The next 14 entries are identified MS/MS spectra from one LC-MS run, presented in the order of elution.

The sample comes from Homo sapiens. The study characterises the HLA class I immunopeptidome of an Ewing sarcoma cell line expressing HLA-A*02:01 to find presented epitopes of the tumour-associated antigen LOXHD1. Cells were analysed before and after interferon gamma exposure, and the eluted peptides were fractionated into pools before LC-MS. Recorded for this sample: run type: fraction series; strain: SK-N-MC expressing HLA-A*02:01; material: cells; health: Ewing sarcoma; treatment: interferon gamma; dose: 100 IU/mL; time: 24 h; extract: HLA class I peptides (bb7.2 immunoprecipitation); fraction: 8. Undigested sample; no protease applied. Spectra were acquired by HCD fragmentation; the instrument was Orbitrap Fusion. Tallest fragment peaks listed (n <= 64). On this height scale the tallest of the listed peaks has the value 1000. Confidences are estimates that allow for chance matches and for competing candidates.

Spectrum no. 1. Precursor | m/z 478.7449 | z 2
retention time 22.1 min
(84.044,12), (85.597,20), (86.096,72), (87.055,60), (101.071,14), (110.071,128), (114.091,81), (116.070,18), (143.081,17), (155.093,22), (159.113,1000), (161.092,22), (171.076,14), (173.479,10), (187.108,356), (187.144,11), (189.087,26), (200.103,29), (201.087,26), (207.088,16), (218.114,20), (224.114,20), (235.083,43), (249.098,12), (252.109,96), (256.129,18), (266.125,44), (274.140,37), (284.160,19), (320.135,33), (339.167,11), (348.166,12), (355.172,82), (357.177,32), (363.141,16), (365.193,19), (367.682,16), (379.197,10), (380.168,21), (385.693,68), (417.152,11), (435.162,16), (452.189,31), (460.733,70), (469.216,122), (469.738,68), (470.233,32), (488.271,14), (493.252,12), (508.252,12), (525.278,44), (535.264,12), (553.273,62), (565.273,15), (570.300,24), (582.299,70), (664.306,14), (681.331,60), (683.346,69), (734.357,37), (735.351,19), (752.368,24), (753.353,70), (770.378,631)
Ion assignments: 218.114 = y2+ +QA | 355.172 = y3+ +H | 469.216 = y4+ +N | 582.299 = y5+ +I | 683.346 = y6+ +T | 770.378 = y7+ +S | 385.693 = y7++ | 187.108 = b2+ +SV | 274.140 = b3+ +S | 488.271 = b5+ +TI | 200.103 = y2-H2O+ | 201.087 = y2-NH3+ | 452.189 = y4-NH3+ | 565.273 = y5-NH3+ | 752.368 = y7-H2O+ | 753.353 = y7-NH3+ | 256.129 = b3-H2O+ | 357.177 = b4-H2O+ | 159.113 = a2+ | 469.738 = parent-H2O++ | 470.233 = parent-NH3++ | 161.092 = int(ST-CO) | 171.076 = int(ST-H2O) | 189.087 = int(ST) | 224.114 = int(NH-CO) | 252.109 = int(NH) | 266.125 = int(HQ) | 365.193 = int(INH) | 380.168 = int(NHQ) | 493.252 = int(INHQ) | 84.044 = immonium Q-NH3 | 86.096 = immonium L/I | 87.055 = immonium N | 101.071 = immonium Q | 110.071 = immonium H
Peptide call: SVSTINHQA (prob. 0.99)
Modifications: none; Share of listed intensity explained: 82%; Order not fixed by the main ion series: S1-V2, Q8-A9

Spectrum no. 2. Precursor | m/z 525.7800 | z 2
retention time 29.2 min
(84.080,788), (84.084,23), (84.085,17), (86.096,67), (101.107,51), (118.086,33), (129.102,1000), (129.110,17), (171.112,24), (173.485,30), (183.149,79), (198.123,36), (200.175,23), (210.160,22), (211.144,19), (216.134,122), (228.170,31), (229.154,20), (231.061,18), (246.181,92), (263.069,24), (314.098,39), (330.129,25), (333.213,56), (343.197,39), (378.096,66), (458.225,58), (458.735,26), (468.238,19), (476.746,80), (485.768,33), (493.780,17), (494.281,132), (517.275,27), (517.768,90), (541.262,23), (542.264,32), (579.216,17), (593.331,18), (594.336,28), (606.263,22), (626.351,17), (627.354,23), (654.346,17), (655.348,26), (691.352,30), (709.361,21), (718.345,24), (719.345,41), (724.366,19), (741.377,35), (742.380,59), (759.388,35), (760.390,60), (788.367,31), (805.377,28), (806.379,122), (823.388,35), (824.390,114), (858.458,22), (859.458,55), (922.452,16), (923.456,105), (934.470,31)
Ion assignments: 118.086 = y1+ +V | 246.181 = y2+ +K | 333.213 = y3+ +S | 593.331 = y5+ +M(+15.99)L | 823.388 = y7+ +DD | 922.452 = y8+ +V | 228.170 = b2+ +KV | 343.197 = b3+ +D | 458.225 = b4+ +D | 718.345 = b6+ +M(+15.99)L | 805.377 = b7+ +S | 229.154 = y2-NH3+ | 759.388 = y7-CH4SO+ | 858.458 = y8-CH4SO+ | 210.160 = b2-H2O+ | 211.144 = b2-NH3+ | 541.262 = b5-CH4SO+ | 654.346 = b6-CH4SO+ | 741.377 = b7-CH4SO+ | 101.107 = a1+ | 200.175 = a2+ | 493.780 = parent-CH4SO++ | 84.080 = immonium K-NH3 | 86.096 = immonium L/I
Peptide call: KVDDM(+15.99)LSKV (prob. 0.99)
Modifications: oxidation on M5; Share of listed intensity explained: 36%; Order not fixed by the main ion series: M5-L6

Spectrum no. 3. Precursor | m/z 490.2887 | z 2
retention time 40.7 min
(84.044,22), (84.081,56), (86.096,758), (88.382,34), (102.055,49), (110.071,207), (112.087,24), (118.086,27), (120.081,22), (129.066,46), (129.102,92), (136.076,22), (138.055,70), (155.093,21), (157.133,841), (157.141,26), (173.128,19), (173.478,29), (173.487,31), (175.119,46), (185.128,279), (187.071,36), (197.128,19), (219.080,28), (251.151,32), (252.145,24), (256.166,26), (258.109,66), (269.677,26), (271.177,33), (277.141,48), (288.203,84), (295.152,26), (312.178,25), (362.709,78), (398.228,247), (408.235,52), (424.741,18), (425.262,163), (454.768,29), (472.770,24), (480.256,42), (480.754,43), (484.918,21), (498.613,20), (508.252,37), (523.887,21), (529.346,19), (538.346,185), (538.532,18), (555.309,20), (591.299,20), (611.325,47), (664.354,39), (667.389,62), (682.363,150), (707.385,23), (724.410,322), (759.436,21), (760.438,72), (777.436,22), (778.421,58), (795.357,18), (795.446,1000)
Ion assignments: 288.203 = y2+ +RL | 425.262 = y3+ +H | 538.346 = y4+ +L | 269.677 = y4++ | 667.389 = y5+ +E | 724.410 = y6+ +G | 362.709 = y6++ | 795.446 = y7+ +A | 398.228 = y7++ | 454.768 = y8++ +I | 185.128 = b2+ +AI | 256.166 = b3+ +A | 555.309 = b6+ +GEL | 424.741 = b8++ +HR | 271.177 = y2-NH3+ | 408.235 = y3-NH3+ | 707.385 = y6-NH3+ | 777.436 = y7-H2O+ | 778.421 = y7-NH3+ | 157.133 = a2+ | 129.066 = int(AG) | 187.071 = int(GE) | 251.151 = int(LH) | 258.109 = int(AGE) | 84.044 = immonium E-H2O | 86.096 = immonium L/I | 102.055 = immonium E | 110.071 = immonium H | 112.087 = immonium R-NH3
Peptide call: AIAGELHRL (prob. 0.99)
Modifications: none; Share of listed intensity explained: 79%; Order not fixed by the main ion series: none

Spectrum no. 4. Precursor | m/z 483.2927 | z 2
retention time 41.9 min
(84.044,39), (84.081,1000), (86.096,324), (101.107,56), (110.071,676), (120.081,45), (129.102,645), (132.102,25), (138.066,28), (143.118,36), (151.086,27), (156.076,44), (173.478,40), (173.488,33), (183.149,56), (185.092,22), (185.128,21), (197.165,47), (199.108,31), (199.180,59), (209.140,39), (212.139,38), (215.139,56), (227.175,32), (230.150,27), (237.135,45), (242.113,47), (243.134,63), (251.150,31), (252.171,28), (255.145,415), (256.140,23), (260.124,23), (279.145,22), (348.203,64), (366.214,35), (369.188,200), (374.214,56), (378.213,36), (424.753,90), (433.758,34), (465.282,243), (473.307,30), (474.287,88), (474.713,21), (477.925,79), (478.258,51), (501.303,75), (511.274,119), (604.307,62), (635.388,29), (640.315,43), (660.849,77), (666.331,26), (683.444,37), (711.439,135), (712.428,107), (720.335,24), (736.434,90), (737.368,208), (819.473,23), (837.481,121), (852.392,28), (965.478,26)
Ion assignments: 255.145 = y2+ +HV | 465.282 = y4+ +PI | 635.388 = y6+ +GI | 736.434 = y7+ +T | 837.481 = y8+ +T | 230.150 = b2+ +KT | 501.303 = b5+ +TGI | 711.439 = b7+ +PI | 424.753 = b8++ +H | 237.135 = y2-H2O+ | 819.473 = y8-H2O+ | 212.139 = b2-H2O+ | 101.107 = a1+ | 473.307 = a5+ | 683.444 = a7+ | 474.287 = parent-H2O++ | 242.113 = int(TTG-H2O) | 260.124 = int(TTG) | 348.203 = int(PIH) | 84.081 = immonium K-NH3 | 86.096 = immonium L/I | 110.071 = immonium H
Peptide call: KTTGIPIHV (prob. 0.99)
Modifications: none; Share of listed intensity explained: 57%; Order not fixed by the main ion series: G4-I5, P6-I7

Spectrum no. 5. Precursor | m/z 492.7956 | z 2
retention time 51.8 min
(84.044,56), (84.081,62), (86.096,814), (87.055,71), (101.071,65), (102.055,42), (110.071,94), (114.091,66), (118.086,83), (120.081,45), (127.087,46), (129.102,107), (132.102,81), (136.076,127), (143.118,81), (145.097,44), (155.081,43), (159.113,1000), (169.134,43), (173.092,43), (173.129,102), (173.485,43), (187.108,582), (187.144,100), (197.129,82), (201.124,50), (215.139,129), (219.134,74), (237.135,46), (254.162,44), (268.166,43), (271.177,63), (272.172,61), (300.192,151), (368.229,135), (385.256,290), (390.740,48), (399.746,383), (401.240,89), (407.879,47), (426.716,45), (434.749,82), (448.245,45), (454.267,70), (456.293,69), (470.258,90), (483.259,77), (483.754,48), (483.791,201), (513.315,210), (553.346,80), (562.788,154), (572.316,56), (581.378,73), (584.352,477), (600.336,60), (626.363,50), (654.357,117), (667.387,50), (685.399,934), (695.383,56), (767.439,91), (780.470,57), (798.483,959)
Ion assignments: 132.102 = y1+ +L | 385.256 = y3+ +PR | 513.315 = y4+ +Q | 584.352 = y5+ +A | 685.399 = y6+ +T | 798.483 = y7+ +L | 399.746 = y7++ | 187.108 = b2+ +SV | 300.192 = b3+ +L | 401.240 = b4+ +T | 600.336 = b6+ +AQ | 114.091 = y1-H2O+ | 271.177 = y2-NH3+ | 368.229 = y3-NH3+ | 667.387 = y6-H2O+ | 780.470 = y7-H2O+ | 390.740 = y7-H2O++ | 454.267 = b5-H2O+ | 159.113 = a2+ | 483.791 = parent-H2O++ | 145.097 = int(TA-CO) | 155.081 = int(TA-H2O) | 173.092 = int(TA) | 187.144 = int(LT-CO) | 197.129 = int(LT-H2O) | 215.139 = int(LT) | 254.162 = int(PR) | 84.044 = immonium Q-NH3 | 86.096 = immonium L/I | 101.071 = immonium Q
Peptide call: SVLTAQPRL (prob. 0.99)
Modifications: none; Share of listed intensity explained: 75%; Order not fixed by the main ion series: S1-V2, P7-R8

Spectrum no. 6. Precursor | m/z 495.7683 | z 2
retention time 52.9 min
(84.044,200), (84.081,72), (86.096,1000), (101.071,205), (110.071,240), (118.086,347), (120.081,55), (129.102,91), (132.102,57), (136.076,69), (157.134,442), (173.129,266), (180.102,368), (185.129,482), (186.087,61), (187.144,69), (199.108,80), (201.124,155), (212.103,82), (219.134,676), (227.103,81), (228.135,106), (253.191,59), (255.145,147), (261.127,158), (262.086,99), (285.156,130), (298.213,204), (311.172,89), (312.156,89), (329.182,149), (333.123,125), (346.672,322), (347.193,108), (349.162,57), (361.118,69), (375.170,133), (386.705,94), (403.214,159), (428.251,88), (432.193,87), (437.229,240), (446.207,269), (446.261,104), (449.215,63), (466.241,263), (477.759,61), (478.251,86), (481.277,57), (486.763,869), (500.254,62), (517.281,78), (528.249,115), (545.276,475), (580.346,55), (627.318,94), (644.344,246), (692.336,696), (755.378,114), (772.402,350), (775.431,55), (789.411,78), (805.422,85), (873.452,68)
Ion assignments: 118.086 = y1+ +V | 219.134 = y2+ +T | 347.193 = y3+ +Q | 446.261 = y4+ +V | 261.127 = b2+ +LM(+15.99) | 375.170 = b3+ +N | 446.207 = b4+ +A | 545.276 = b5+ +V | 644.344 = b6+ +V | 772.402 = b7+ +Q | 873.452 = b8+ +T | 201.124 = y2-H2O+ | 329.182 = y3-H2O+ | 428.251 = y4-H2O+ | 311.172 = b3-CH4SO+ | 481.277 = b5-CH4SO+ | 528.249 = b5-NH3+ | 580.346 = b6-CH4SO+ | 627.318 = b6-NH3+ | 755.378 = b7-NH3+ | 517.281 = a5+ | 486.763 = parent-H2O++ | 186.087 = int(NA) | 228.135 = int(VQ) | 262.086 = int(M(+15.99)N) | 285.156 = int(NAV) | 333.123 = int(M(+15.99)NA) | 432.193 = int(M(+15.99)NAV) | 84.044 = immonium Q-NH3 | 86.096 = immonium L/I | 101.071 = immonium Q
Peptide call: LM(+15.99)NAVVQTV (prob. 0.99)
Modifications: oxidation on M2; Share of listed intensity explained: 56%; Order not fixed by the main ion series: L1-M2
Likely also present: ALLPEPNHV [z=2] - 185.129 = b2+ | 255.145 = y2+ | 298.213 = b3+ | 466.241 = y4+ | 692.336 = y6+ | 805.422 = y7+

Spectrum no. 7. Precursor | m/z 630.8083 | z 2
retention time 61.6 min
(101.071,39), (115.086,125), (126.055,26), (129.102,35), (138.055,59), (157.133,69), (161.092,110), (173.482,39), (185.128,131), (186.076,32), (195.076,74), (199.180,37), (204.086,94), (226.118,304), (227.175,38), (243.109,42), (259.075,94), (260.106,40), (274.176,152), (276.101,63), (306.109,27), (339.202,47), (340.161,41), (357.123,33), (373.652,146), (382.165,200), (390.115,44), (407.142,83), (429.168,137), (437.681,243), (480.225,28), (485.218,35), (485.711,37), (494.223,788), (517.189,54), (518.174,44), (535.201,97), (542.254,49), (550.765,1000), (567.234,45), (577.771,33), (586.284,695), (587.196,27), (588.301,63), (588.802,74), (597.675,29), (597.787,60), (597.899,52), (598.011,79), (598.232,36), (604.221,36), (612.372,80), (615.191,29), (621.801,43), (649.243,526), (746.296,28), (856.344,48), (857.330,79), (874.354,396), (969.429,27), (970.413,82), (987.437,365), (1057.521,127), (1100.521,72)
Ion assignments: 161.092 = y2+ +AA | 274.176 = y3+ +L | 612.372 = y6+ +PQI | 276.101 = b2+ +QM(+15.99) | 407.142 = b3+ +M | 535.201 = b4+ +Q | 649.243 = b5+ +N | 746.296 = b6+ +P | 874.354 = b7+ +Q | 987.437 = b8+ +I | 1100.521 = b9+ +L | 259.075 = b2-NH3+ | 390.115 = b3-NH3+ | 517.189 = b4-H2O+ | 518.174 = b4-NH3+ | 856.344 = b7-H2O+ | 857.330 = b7-NH3+ | 969.429 = b8-H2O+ | 970.413 = b8-NH3+ | 101.071 = a1+ | 621.801 = parent-H2O++ | 339.202 = int(PQI) | 340.161 = int(QNP)
Peptide call: QM(+15.99)MQNPQILAA (prob. 0.95) / QMM(+15.99)QNPQILAA (prob. 0.05)
The doubt is over which residue is modified.
Modifications: oxidation on M2; Share of listed intensity explained: 33%; Order not fixed by the main ion series: Q1-M2

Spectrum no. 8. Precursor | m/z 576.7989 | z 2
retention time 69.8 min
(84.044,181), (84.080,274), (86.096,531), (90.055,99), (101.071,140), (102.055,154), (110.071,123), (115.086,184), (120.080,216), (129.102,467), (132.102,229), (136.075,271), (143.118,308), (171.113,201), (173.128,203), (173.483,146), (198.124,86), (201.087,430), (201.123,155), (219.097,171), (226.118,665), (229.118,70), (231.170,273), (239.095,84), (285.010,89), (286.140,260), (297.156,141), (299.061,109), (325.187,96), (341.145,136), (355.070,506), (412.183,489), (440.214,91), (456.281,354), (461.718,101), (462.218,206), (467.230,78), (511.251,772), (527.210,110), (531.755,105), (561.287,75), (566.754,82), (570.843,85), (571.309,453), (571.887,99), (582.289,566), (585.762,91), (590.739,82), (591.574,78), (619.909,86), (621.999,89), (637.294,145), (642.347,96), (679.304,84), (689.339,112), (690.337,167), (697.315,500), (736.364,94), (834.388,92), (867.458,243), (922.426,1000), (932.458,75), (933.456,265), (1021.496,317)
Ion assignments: 132.102 = y1+ +L | 231.170 = y2+ +V | 456.281 = y4+ +PQ | 571.309 = y5+ +D | 642.347 = y6+ +A | 867.458 = y8+ +PQ | 171.113 = b2+ +GL | 286.140 = b3+ +D | 511.251 = b5+ +PQ | 582.289 = b6+ +A | 697.315 = b7+ +D | 922.426 = b9+ +PQ | 1021.496 = b10+ +V | 679.304 = b7-H2O+ | 143.118 = a2+ | 198.124 = int(PQ-CO) | 201.123 = int(LD-CO) | 226.118 = int(PQ) | 229.118 = int(LD) | 297.156 = int(PQA) | 325.187 = int(PQV) | 341.145 = int(DPQ) | 412.183 = int(DPQA) | 440.214 = int(DPQV) | 637.294 = int(PQADPQ) | 84.044 = immonium Q-NH3 | 86.096 = immonium L/I | 101.071 = immonium Q
Peptide call: GLDPQADPQVL (prob. 0.99)
Modifications: none; Share of listed intensity explained: 60%; Order not fixed by the main ion series: G1-L2, P4-Q5, P8-Q9

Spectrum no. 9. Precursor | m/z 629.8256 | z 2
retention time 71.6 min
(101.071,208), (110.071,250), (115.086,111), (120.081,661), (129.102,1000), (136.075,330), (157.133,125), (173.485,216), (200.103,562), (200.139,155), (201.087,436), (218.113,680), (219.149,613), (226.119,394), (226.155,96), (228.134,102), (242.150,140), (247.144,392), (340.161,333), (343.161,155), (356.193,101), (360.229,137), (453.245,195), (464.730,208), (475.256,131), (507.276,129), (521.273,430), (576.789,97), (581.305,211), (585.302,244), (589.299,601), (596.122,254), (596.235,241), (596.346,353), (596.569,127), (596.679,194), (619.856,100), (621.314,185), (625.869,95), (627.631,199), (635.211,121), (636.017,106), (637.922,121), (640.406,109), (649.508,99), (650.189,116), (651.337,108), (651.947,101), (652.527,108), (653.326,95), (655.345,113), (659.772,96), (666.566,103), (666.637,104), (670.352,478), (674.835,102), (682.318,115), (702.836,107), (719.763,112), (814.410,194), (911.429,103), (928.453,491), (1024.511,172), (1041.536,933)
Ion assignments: 218.113 = y2+ +QA | 670.352 = y6+ | 247.144 = b2+ +FV | 360.229 = b3+ +I | 475.256 = b4+ +D | 589.299 = b5+ +N | 814.410 = b7+ +PQ | 928.453 = b8+ +N | 1041.536 = b9+ +I | 200.103 = y2-H2O+ | 201.087 = y2-NH3+ | 653.326 = y6-NH3+ | 911.429 = b8-NH3+ | 1024.511 = b9-NH3+ | 219.149 = a2+ | 621.314 = parent-NH3++ | 200.139 = int(NI-CO) | 226.119 = int(PQ) | 228.134 = int(NI) | 242.150 = int(IQ) | 340.161 = int(NPQ) | 343.161 = int(IDN) | 356.193 = int(QNI) | 453.245 = int(PQNI) | 581.305 = int(PQNIQ) | 101.071 = immonium Q | 120.081 = immonium F
Peptide call: FVIDNPQNIQA (prob. 0.99)
Modifications: none; Share of listed intensity explained: 57%; Order not fixed by the main ion series: F1-V2, P6-Q7, Q10-A11

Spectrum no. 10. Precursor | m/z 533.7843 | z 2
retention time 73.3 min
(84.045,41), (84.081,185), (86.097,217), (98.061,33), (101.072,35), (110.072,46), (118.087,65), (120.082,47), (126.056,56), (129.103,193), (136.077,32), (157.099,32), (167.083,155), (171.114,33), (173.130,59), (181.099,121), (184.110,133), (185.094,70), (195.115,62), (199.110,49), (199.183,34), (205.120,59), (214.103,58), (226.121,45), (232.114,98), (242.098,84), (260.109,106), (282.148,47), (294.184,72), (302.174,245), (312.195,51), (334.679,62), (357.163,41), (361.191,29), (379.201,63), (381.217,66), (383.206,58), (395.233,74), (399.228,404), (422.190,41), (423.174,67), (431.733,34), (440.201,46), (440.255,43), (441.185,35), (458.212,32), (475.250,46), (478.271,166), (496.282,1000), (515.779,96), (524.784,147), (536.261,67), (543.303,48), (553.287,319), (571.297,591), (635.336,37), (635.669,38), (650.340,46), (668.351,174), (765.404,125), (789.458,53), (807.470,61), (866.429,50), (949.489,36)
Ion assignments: 118.087 = y1+ +V | 205.120 = y2+ +S | 302.174 = y3+ +P | 399.228 = y4+ +P | 496.282 = y5+ +P | 807.470 = y8+ +PTL | 260.109 = b2+ +QM | 357.163 = b3+ +P | 458.212 = b4+ +T | 571.297 = b5+ +L | 668.351 = b6+ +P | 765.404 = b7+ +P | 949.489 = b9+ +PS | 381.217 = y4-H2O+ | 478.271 = y5-H2O+ | 789.458 = y8-H2O+ | 242.098 = b2-H2O+ | 440.201 = b4-H2O+ | 441.185 = b4-NH3+ | 553.287 = b5-H2O+ | 650.340 = b6-H2O+ | 101.072 = a1+ | 232.114 = a2+ | 543.303 = a5+ | 524.784 = parent-H2O++ | 157.099 = int(PS-CO) | 167.083 = int(PS-H2O) | 171.114 = int(PT-CO) | 181.099 = int(PT-H2O) | 185.094 = int(PS) | 195.115 = int(PP) | 199.110 = int(PT) | 282.148 = int(PPS) | 294.184 = int(PTL-H2O) | 312.195 = int(PTL) | 379.201 = int(PPPS) | 84.045 = immonium Q-NH3 | 86.097 = immonium L/I
Peptide call: QMPTLPPPSV (prob. 0.99)
Modifications: none; Share of listed intensity explained: 75%; Order not fixed by the main ion series: Q1-M2

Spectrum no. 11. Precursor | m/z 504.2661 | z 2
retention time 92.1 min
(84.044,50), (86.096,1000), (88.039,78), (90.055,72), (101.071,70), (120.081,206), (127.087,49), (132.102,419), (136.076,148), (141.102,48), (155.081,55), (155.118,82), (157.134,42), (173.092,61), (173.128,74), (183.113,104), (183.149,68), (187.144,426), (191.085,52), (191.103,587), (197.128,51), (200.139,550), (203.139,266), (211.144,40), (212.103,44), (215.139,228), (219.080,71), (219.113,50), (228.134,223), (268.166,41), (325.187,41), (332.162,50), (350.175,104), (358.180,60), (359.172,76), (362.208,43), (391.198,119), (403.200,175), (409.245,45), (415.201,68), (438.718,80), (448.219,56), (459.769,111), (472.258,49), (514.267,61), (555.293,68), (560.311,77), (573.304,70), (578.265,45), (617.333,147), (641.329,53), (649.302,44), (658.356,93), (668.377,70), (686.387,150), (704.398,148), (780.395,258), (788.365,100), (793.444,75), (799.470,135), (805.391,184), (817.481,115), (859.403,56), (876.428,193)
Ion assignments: 132.102 = y1+ +L | 203.139 = y2+ +A | 350.175 = y3+ +M(+15.99) | 560.311 = y5+ +PL | 617.333 = y6+ +G | 780.395 = y7+ +Y | 228.134 = b2+ +NL | 391.198 = b3+ +Y | 448.219 = b4+ +G | 658.356 = b6+ +PL | 805.391 = b7+ +M(+15.99) | 876.428 = b8+ +A | 332.162 = y3-H2O+ | 641.329 = b6-NH3+ | 788.365 = b7-NH3+ | 859.403 = b8-NH3+ | 200.139 = a2+ | 127.087 = int(GP-CO) | 155.081 = int(GP) | 183.149 = int(PL-CO) | 191.085 = int(M(+15.99)A-CO) | 211.144 = int(PL) | 219.080 = int(M(+15.99)A) | 268.166 = int(GPL) | 358.180 = int(PLM(+15.99)) | 415.201 = int(GPLM(+15.99)) | 86.096 = immonium L/I | 136.076 = immonium Y
Peptide call: NLYGPLM(+15.99)AL (prob. 0.99)
Modifications: oxidation on M7; Share of listed intensity explained: 54%; Order not fixed by the main ion series: N1-L2, P5-L6
Likely also present: TIFAGTLITA [z=2] - 90.055 = y1+ | 191.103 = y2+ | 215.139 = b2+ | 362.208 = b3+ | 704.398 = b7+ | 793.444 = y8+ | 817.481 = b8+

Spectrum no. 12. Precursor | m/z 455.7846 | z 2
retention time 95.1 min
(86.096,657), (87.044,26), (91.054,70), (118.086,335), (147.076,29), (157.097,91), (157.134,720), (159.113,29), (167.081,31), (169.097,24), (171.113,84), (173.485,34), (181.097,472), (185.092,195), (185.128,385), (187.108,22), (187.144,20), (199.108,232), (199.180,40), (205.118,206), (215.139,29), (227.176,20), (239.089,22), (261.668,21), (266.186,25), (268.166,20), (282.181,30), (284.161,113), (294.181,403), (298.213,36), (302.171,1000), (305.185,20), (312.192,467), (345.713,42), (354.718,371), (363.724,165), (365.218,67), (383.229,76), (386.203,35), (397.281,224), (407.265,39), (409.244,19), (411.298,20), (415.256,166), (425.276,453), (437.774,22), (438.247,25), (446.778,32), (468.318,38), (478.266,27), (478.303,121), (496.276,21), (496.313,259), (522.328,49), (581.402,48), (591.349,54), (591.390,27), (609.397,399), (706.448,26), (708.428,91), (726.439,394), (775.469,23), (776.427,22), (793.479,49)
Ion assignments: 118.086 = y1+ +V | 205.118 = y2+ +S | 302.171 = y3+ +P | 415.256 = y4+ +I | 726.439 = y7+ +PTL | 185.128 = b2+ +AL | 282.181 = b3+ +P | 383.229 = b4+ +T | 496.313 = b5+ +L | 609.397 = b6+ +I | 706.448 = b7+ +P | 793.479 = b8+ +S | 187.108 = y2-H2O+ | 284.161 = y3-H2O+ | 708.428 = y7-H2O+ | 365.218 = b4-H2O+ | 478.303 = b5-H2O+ | 591.390 = b6-H2O+ | 775.469 = b8-H2O+ | 157.134 = a2+ | 468.318 = a5+ | 581.402 = a6+ | 446.778 = parent-H2O++ | 157.097 = int(PS-CO) | 167.081 = int(PS-H2O) | 171.113 = int(PT-CO) | 181.097 = int(PT-H2O) | 185.092 = int(PS) | 187.144 = int(TL-CO) | 199.108 = int(PT) | 199.180 = int(LI-CO) | 215.139 = int(TL) | 227.176 = int(LI) | 294.181 = int(LPT-H2O) | 312.192 = int(LPT) | 425.276 = int(LPTL) | 522.328 = int(PTLIP) | 86.096 = immonium L/I
Peptide call: ALPTLIPSV (prob. 0.99)
Modifications: none; Share of listed intensity explained: 85%; Order not fixed by the main ion series: A1-L2

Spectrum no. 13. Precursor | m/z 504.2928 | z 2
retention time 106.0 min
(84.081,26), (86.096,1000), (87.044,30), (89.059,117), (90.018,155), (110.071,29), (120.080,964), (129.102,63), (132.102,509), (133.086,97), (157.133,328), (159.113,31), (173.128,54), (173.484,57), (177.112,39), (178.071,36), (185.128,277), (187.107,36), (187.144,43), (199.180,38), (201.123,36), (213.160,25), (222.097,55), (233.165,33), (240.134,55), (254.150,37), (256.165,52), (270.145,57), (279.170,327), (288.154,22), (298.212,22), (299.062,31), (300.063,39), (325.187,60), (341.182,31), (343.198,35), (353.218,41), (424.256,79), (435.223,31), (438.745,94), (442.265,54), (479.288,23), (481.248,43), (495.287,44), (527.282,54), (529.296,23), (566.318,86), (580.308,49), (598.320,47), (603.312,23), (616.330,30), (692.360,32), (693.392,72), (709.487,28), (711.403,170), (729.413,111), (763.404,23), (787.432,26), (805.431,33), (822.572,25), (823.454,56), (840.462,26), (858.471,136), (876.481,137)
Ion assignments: 132.102 = y1+ +L | 279.170 = y2+ +F | 479.288 = y4+ +SL | 566.318 = y5+ +S | 823.454 = y8+ +ASV | 185.128 = b2+ +AL | 256.165 = b3+ +A | 343.198 = b4+ +S | 442.265 = b5+ +V | 529.296 = b6+ +S | 616.330 = b7+ +S | 729.413 = b8+ +L | 876.481 = b9+ +F | 325.187 = b4-H2O+ | 424.256 = b5-H2O+ | 598.320 = b7-H2O+ | 711.403 = b8-H2O+ | 858.471 = b9-H2O+ | 157.133 = a2+ | 495.287 = parent-H2O++ | 159.113 = int(SV-CO) | 173.128 = int(SL-CO) | 187.107 = int(SV) | 201.123 = int(SL) | 270.145 = int(SSL-H2O) | 288.154 = int(SSL) | 435.223 = int(SSLF) | 86.096 = immonium L/I | 120.080 = immonium F
Peptide call: ALASVSSLFL (prob. 0.99)
Modifications: none; Share of listed intensity explained: 75%; Order not fixed by the main ion series: A1-L2

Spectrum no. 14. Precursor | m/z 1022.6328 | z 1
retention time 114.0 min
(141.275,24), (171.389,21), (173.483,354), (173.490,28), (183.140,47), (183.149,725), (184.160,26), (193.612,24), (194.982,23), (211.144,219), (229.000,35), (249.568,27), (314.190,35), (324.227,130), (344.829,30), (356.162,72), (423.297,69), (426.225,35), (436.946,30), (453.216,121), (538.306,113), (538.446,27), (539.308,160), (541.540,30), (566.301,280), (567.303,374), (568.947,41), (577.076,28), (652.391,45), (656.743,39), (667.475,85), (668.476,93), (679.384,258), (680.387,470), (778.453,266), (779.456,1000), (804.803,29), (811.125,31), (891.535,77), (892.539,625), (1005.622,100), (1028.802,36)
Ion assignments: 667.475 = y6+ | 356.162 = b3+ +(-17.03)-QLM | 453.216 = b4+ +P | 566.301 = b5+ +I | 679.384 = b6+ +I | 778.453 = b7+ +V | 891.535 = b8+ +L | 538.306 = a5+ | 324.227 = int(PII) | 423.297 = int(PIIV)
Peptide call: (-17.03)-QLMPIIVLI (prob. 0.99)
Modifications: cyclisation to pyroglutamate on the N-terminus; Share of listed intensity explained: 23%; Order not fixed by the main ion series: Q1-M3